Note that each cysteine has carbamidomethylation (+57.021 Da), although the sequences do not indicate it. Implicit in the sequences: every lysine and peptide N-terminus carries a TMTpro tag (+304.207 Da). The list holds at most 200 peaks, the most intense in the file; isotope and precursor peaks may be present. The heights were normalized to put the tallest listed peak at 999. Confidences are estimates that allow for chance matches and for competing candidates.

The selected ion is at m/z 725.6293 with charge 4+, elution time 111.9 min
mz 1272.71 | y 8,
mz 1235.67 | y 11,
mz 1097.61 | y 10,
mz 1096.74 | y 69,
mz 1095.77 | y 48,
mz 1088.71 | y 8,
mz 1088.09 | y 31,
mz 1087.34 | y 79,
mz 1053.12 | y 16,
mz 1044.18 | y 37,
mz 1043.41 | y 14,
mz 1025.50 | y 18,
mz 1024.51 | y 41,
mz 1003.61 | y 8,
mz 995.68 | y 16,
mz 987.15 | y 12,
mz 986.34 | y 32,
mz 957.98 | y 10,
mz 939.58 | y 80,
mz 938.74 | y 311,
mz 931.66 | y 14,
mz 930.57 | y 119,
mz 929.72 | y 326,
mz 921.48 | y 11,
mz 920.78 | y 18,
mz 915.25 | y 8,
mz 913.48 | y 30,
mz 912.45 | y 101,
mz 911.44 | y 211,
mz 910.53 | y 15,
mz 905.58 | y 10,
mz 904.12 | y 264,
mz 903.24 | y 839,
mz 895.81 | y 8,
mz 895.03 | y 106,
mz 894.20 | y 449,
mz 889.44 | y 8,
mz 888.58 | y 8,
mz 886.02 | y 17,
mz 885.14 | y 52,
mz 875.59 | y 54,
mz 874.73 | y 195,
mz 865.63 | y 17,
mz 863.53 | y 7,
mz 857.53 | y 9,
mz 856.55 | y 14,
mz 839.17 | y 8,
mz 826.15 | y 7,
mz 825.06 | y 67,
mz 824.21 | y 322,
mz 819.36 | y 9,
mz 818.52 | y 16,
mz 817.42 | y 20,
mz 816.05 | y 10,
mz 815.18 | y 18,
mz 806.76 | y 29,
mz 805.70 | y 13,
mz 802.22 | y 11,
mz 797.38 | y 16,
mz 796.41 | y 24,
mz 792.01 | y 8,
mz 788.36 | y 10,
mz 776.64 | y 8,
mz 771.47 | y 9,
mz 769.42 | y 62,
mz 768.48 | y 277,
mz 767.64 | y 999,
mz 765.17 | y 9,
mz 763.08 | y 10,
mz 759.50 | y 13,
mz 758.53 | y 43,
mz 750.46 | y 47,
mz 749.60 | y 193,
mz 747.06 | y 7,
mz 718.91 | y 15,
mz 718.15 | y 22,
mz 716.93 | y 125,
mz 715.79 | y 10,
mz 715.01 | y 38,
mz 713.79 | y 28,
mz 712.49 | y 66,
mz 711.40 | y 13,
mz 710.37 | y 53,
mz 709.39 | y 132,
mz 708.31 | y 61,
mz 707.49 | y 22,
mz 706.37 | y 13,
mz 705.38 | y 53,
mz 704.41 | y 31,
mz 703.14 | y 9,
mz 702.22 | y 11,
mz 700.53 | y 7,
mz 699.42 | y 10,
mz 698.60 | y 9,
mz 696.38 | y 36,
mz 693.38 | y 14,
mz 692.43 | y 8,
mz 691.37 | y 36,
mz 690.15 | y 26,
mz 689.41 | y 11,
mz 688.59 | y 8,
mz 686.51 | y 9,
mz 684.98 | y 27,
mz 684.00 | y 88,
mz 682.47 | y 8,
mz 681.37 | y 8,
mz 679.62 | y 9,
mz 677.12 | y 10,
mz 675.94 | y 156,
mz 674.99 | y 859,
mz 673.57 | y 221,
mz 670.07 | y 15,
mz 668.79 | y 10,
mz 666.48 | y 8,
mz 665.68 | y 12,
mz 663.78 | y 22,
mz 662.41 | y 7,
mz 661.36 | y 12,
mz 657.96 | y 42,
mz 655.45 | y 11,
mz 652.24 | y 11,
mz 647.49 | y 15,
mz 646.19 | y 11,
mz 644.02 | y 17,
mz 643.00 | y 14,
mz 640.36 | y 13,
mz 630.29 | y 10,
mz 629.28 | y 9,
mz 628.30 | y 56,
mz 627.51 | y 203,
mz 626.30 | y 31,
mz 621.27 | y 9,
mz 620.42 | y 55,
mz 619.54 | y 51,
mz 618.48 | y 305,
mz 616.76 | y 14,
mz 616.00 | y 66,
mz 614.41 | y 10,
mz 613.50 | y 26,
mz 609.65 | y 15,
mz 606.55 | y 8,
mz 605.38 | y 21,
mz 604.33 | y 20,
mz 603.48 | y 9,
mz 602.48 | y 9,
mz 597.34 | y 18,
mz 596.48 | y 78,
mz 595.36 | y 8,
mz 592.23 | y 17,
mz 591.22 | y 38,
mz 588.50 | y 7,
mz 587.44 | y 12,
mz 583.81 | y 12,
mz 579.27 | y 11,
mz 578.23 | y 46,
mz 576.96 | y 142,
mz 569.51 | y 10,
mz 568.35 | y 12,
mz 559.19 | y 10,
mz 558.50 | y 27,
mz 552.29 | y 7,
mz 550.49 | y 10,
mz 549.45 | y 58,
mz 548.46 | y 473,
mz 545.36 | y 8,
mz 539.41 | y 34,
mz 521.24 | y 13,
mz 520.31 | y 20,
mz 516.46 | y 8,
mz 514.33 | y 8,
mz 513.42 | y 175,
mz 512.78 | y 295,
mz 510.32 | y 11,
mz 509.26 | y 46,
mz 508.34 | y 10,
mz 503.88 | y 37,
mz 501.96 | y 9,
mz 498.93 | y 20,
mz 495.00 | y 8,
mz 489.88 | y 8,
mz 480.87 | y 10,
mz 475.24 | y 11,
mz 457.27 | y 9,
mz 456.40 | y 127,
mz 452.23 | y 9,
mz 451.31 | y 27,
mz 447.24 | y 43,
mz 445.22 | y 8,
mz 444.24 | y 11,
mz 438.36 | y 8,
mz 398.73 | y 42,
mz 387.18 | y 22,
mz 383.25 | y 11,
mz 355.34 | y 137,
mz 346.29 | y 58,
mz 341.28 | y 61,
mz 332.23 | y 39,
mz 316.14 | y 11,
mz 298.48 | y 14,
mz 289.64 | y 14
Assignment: GM[Oxidation]SISDLAGTLSTDDLNALIAHAHR
Confidence: very high, 99%
Modifications: oxidation on M2; Chemical formula: C116[13C]7H204N34[15N]2O42S; Calculated mass: 2898.4830 Da; Precursor mass error: +1.8 ppm; Intensity explained: 50%; Bonds covered: 12 of 24; From protein: MICOS complex subunit Mic60 (Immt, Q3KR86); Position in protein: 338-362; Species: Rattus norvegicus; Order not shown by the fragments: G1-M2, S3-I4, S12-T13, D14-L19, A21-R25
Peaks accounted for:
591.22	y5
704.41	y6
673.57	y12++
767.64	y14++
824.21	y15++
874.73	y16++
903.24	y17++
938.74	y18++
509.26	b2
709.39	b4
355.34	b4++
796.41	b5
911.44	b6
456.40	b6++
1024.51	b7
512.78	b7++
548.46	b8++
576.96	b9++
627.51	b10++
684.00	b11++
894.20	y17-H2O++
929.72	y18-H2O++
691.37	b4-H2O
510.32	b2 iso1
592.23	y5 iso1
692.43	b4-H2O iso1
710.37	b4 iso1
797.38	b5 iso1
912.45	b6 iso1
1025.50	b7 iso1

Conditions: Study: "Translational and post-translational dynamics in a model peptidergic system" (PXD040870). The sample was obtained from Rattus norvegicus. The sample: strain: Sprague Dawley; material: supraoptic nucleus (neuronal cell bodies); group: treatments mixed within TMT plex: control and 48 h water deprivation; fraction: 12. Digestion: trypsin. The instrument was Orbitrap Fusion Lumos, and the fragmentation method was CID. The fragment scans are low resolution (about ±0.5 m/z).